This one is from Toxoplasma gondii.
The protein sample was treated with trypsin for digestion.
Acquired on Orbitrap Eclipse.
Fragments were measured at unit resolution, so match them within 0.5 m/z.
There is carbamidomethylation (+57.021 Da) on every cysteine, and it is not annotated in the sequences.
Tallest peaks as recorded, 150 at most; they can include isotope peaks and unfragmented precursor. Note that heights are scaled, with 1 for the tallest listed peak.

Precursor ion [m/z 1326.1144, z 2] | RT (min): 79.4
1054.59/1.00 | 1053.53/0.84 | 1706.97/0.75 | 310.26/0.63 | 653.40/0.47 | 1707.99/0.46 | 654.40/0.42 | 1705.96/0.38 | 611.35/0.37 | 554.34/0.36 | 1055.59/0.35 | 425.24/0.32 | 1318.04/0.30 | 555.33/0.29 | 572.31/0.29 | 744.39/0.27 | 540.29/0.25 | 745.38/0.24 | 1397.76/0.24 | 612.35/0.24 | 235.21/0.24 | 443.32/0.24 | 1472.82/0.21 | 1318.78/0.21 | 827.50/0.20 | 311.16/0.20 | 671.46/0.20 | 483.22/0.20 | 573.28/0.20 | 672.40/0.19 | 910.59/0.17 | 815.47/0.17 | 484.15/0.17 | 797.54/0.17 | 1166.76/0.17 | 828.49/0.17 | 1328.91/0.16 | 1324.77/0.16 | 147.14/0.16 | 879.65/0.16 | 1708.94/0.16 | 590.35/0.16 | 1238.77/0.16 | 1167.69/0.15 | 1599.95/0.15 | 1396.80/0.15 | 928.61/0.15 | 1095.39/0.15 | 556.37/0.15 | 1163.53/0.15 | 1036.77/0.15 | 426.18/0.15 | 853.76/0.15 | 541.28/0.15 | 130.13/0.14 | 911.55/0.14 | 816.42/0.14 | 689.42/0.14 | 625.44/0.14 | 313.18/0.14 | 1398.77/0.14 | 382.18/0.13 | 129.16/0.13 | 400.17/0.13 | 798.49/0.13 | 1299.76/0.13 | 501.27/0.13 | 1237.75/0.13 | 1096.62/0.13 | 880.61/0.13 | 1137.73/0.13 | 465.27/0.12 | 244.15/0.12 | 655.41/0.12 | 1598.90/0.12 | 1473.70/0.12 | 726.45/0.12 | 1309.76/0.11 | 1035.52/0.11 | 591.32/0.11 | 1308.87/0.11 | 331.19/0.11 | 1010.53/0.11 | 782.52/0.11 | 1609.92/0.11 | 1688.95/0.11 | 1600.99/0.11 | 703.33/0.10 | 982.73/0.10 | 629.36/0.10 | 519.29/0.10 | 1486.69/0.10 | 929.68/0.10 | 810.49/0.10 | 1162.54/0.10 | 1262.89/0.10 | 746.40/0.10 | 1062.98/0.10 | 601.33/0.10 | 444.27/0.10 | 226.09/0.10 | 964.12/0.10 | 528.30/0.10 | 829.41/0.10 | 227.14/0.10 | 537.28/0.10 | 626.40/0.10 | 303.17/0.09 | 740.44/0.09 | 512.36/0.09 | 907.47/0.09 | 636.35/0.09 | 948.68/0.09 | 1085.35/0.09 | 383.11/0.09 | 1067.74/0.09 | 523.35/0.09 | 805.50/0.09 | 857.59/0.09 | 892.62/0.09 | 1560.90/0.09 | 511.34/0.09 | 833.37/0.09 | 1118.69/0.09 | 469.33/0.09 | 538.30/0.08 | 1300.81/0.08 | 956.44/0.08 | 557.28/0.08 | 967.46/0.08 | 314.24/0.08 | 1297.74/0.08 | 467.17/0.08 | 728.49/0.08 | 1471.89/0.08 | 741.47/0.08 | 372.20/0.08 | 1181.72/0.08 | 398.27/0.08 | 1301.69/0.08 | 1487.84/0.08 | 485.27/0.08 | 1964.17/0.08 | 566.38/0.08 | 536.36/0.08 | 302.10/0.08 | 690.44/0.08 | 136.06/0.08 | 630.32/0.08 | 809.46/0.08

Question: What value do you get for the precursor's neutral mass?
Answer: 2650.214 Da, from (m/z − 1.00728) × 2.

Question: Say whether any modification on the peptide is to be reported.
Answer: No, none to report.

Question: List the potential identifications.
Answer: ENSSTAVGSIPHFSALPESEWDYK
Certainty: 0.99

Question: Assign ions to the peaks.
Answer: y(1)-H2O 129.16 | y(1)-NH3 130.13 | Imm-Y 136.06 | y(1) 147.14 | b(2)-H2O 226.09 | b(2) 244.15 | a(3) 303.17 | y(2) 310.26 | b(3)-H2O 313.18 | b(3) 331.19 | b(4)-H2O 400.17 | y(3) 425.24 | b(5)-H2O 501.27 | b(5) 519.29 | b(6)-H2O 572.31 | b(6) 590.35 | y(4) 611.35 | b(7)-H2O 671.46 | b(7) 689.42 | b(7) 13C 690.44 | y(5) 740.44 | b(8) 746.40 | y(6)-H2O 809.46 | b(9)-H2O 815.47 | y(6) 827.50 | b(9) 833.37 | b(10)-H2O 928.61 | b(10)-H2O 13C 929.68 | y(7) 956.44 | y(8)-H2O 1035.52 | y(8) 1053.53 | y(10) 1237.75 | b(13)-H2O 1309.76 | precursor-NH3++ 1318.04 | b(14)-H2O 1396.80 | y(12) 1471.89 | b(16) 1598.90 | y(14) 1705.96

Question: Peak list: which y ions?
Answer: y1, y2, y3, y4, y5, y6, y7, y8, y10, y12 and y14.

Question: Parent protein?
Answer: Alpha-carbonic anhydrase domain-containing protein (TGME49_297070, S8FBC4), residues 101 to 124.

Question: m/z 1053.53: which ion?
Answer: The ion y(8) gives the peak at m/z 1053.53; it corresponds to the last 8 residues (PESEWDYK), charge 1+.